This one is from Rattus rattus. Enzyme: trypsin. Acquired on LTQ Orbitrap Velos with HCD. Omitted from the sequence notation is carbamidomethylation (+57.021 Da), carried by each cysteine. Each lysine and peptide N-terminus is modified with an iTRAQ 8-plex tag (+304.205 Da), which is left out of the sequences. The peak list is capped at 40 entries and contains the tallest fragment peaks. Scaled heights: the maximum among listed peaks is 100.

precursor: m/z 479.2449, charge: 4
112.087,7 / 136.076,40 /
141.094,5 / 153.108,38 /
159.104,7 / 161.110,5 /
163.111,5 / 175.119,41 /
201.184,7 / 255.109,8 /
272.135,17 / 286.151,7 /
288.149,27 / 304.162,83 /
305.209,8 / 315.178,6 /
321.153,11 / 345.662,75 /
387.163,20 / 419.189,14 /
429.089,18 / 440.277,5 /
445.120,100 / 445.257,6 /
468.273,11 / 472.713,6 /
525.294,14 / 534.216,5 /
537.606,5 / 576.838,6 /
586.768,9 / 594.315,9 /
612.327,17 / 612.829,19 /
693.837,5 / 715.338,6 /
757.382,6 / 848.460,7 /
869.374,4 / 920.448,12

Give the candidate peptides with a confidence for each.
1. YGSIIDRDDRDER (confident, 99%)

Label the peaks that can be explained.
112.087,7 [imm R-NH3] / 136.076,40 [imm Y] /
141.094,5 [n/a] / 153.108,38 [n/a] /
159.104,7 [n/a] / 161.110,5 [n/a] /
163.111,5 [n/a] / 175.119,41 [y1] /
201.184,7 [n/a] / 255.109,8 [n/a] /
272.135,17 [int. DR] / 286.151,7 [y2-H2O] /
288.149,27 [y4^2] / 304.162,83 [y2] /
305.209,8 [tag ion] / 315.178,6 [n/a] /
321.153,11 [y7^3] / 345.662,75 [y5^2] /
387.163,20 [int. DRD] / 419.189,14 [y3] /
429.089,18 [n/a] / 440.277,5 [a1] /
445.120,100 [n/a] / 445.257,6 [n/a] /
468.273,11 [b1] / 472.713,6 [y7-NH3^2] /
525.294,14 [b2] / 534.216,5 [n/a] /
537.606,5 [b11^3] / 576.838,6 [n/a] /
586.768,9 [y9-NH3^2] / 594.315,9 [b3-H2O] /
612.327,17 [b3] / 612.829,19 [b8^2] /
693.837,5 [n/a] / 715.338,6 [y12-NH3^2] /
757.382,6 [n/a] / 848.460,7 [n/a] /
869.374,4 [n/a] / 920.448,12 [n/a]

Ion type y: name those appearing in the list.
y1, y2, y3, y4, y5 and y7.

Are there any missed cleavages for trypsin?
The sequence shows 2: after R7 and R10.